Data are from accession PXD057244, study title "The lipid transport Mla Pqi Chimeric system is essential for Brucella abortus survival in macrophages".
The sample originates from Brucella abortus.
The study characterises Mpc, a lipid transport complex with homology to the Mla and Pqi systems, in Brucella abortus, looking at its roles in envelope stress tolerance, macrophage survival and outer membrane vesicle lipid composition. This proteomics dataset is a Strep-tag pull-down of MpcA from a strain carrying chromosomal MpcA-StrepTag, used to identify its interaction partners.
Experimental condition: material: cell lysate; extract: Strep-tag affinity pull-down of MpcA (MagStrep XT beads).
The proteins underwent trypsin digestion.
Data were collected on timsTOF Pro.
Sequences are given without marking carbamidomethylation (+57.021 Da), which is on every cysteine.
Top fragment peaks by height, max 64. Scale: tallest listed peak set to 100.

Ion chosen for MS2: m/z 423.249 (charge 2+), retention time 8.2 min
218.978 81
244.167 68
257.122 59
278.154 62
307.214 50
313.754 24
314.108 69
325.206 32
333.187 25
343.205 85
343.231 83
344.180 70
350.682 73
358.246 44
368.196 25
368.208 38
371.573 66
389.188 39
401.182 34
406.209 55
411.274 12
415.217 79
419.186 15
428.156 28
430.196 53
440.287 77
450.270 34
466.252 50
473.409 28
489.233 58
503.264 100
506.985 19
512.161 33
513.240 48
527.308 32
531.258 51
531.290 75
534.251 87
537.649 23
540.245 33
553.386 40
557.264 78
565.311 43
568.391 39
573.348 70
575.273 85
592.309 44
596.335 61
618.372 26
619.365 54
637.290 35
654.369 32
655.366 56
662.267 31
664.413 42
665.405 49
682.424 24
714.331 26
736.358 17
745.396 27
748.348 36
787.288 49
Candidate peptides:
- YNKPVPK (prob. 99%)
Modifications: none; Elemental formula: C40H64N10O10; Calculated monoisotopic mass: 844.4807 Da; Intensity explained: 18%; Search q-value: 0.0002; Protein: Sugar ABC transporter, periplasmic sugar-binding protein (BruAb2_0877, Q577B9); Protein positions: 149-155; Species: Brucella abortus; Precursor neutral mass: 844.483 Da; Order taken from the database: P6-K7
Annotation:
ion	m/z
y2	244.17
y3	343.23
y4	440.29
y5	568.39
y6	682.42
b3	406.21
b4	503.26
y6-17	665.41
b3-17	389.19